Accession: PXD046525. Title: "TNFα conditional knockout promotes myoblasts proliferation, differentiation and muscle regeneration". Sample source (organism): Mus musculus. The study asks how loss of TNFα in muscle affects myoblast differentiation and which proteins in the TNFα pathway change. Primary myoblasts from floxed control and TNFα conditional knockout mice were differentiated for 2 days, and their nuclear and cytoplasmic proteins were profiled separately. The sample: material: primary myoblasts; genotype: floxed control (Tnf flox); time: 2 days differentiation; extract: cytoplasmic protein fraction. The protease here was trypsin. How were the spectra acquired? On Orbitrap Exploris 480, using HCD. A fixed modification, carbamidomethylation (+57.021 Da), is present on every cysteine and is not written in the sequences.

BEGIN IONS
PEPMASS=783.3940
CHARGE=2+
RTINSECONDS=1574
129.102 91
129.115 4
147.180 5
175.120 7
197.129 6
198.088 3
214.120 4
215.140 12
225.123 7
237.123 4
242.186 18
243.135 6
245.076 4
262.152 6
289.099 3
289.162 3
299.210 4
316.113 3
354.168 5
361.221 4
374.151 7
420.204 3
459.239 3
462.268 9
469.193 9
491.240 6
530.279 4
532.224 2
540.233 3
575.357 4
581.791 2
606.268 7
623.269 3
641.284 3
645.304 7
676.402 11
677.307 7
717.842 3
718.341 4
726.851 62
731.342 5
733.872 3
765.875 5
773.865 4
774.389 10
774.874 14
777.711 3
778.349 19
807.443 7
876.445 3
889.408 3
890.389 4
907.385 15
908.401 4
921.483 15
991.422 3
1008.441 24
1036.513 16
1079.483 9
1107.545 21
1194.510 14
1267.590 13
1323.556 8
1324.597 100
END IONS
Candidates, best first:
1. IKGCADNMTLTVSR - 99%
Chemical formula: C63H112N20O22S2
Mass error: +2.1 ppm
Matched intensity: 55%
Cleavages seen: 13 of 13
Protein's organism: Mus musculus
Observed mass: 1564.773 Da
Order not shown by the fragments: none
Annotation: [(129.115, "imm(R)"), (175.120, "y1+"), (197.129, "int TL-H2O"), (215.140, "int TL"), (242.186, "b2+"), (262.152, "y2+"), (289.099, "int GCA"), (299.210, "b3+"), (361.221, "y3+"), (459.239, "b4+"), (462.268, "y4+"), (530.279, "b5+"), (575.357, "y5+"), (645.304, "b6+"), (676.402, "y6+"), (717.842, "y13-H2O++"), (718.341, "y13-NH3++"), (726.851, "y13++"), (774.389, "parent-H2O++"), (774.874, "parent-NH3++"), (807.443, "y7+"), (890.389, "b8+"), (921.483, "y8+"), (1036.513, "y9+"), (1107.545, "y10+"), (1267.590, "y11+"), (1324.597, "y12+")]
Probably mixed in: ELEDATETADAMNR (2+), giving b2+ 243.135, y2+ 289.162, y3+ 420.204, y4+ 491.240, y5+ 606.268, y6+ 677.307, y7+ 778.349, y9+ 1008.441, y10+ 1079.483, y11+ 1194.510, y12+ 1323.556